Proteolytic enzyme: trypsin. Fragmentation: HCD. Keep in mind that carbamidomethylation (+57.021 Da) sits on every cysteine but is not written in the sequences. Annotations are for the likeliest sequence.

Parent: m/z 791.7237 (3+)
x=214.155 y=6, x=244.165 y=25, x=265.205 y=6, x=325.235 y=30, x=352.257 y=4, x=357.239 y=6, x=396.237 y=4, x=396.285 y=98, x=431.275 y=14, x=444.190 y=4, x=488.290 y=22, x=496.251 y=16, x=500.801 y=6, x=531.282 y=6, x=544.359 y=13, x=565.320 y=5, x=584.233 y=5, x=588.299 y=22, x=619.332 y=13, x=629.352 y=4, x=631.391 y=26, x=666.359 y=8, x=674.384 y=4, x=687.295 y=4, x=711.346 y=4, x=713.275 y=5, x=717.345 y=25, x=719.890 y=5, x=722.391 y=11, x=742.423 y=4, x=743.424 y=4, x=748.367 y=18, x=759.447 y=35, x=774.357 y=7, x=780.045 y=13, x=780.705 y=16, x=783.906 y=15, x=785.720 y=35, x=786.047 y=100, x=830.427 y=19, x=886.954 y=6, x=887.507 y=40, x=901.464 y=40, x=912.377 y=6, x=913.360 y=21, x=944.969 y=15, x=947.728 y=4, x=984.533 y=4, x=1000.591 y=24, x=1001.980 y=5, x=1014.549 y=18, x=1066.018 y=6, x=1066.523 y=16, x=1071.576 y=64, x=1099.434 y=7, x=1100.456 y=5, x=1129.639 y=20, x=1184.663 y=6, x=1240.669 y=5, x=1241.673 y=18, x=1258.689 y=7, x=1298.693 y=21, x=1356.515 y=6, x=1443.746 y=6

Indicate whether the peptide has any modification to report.
None to report.

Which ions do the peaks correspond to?
431.275: y3+ +QRK, 544.359: y4+ +I, 631.391: y5+ +S, 759.447: y6+ +Q, 887.507: y7+ +Q, 1000.591: y8+ +L, 500.801: y8++, 1129.639: y9+ +E, 565.320: y9++, 629.352: y10++ +Q, 722.391: y11++ +W, 886.954: y14++ +EAE, 1001.980: y16++ +DD, 1066.018: y17++ +K, 742.423: y6-NH3+, 1240.669: y10-NH3+, 584.233: b5-NH3+, 713.275: b6-NH3+, 912.377: b8-H2O+, 913.360: b8-NH3+, 1099.434: b9-NH3+, 785.720: precursor-H2O+++, 786.047: precursor-NH3+++, 444.190: int(EWQ), 1066.523: y17++ isotope

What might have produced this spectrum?
QNKDDEAEWQELQQSIQRK
Estimated confidence: 0.99

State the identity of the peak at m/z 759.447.
At m/z 759.447 the ion is y6+, which denotes the last 6 residues (QSIQRK), charge 1+.

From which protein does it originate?
Translocation protein SEC63 homolog (SEC63, Q9UGP8), residues 605 to 623.